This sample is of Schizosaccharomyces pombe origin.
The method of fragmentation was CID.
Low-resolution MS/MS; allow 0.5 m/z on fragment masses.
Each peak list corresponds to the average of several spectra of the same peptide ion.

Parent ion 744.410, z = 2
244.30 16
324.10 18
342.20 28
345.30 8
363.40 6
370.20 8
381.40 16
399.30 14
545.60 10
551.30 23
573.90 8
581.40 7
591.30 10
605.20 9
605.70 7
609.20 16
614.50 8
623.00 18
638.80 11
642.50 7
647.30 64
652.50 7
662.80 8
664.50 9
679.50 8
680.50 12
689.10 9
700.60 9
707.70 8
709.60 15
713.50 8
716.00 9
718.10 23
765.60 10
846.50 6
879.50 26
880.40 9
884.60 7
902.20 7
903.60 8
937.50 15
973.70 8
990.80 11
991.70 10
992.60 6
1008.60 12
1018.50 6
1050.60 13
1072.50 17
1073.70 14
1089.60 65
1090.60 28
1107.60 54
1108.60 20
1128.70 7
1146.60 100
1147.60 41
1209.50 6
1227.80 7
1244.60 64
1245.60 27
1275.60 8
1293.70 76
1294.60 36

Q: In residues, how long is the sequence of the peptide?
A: 14 amino acid residues.

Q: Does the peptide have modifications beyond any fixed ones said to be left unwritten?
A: Nope.

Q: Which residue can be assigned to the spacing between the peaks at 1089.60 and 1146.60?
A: The peaks are 57.00 apart, matching glycine (G) with residue mass 57.02.

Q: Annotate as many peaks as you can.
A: 244.30 y2, 551.30 y5, 664.50 y6, 765.60 y7, 879.50 y8, 1089.60 y10, 1146.60 y11, 573.90 y11^2, 1293.70 y12, 647.30 y12^2, 716.00 y13^2, 342.20 b3, 399.30 b4, 609.20 b6, 937.50 b9, 1008.60 b10, 1107.60 b11, 1244.60 b12, 623.00 b12^2, 1128.70 y11-H2O, 1275.60 y12-H2O, 324.10 b3-H2O, 591.30 b6-H2O, 581.40 a6, 880.40 y8 13C, 1108.60 b11 13C, 1147.60 y11 13C, 1245.60 b12 13C, 1294.60 y12 13C

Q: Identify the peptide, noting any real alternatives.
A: {"GHFGPINTIAVHPK": "firm"}

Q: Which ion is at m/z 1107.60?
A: You are looking at b11 at m/z 1107.60, which corresponds to the first 11 residues (GHFGPINTIAV), charge 1+.

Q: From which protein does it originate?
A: Eukaryotic translation initiation factor 3 subunit I (sum1, P79083), residues 286 to 299.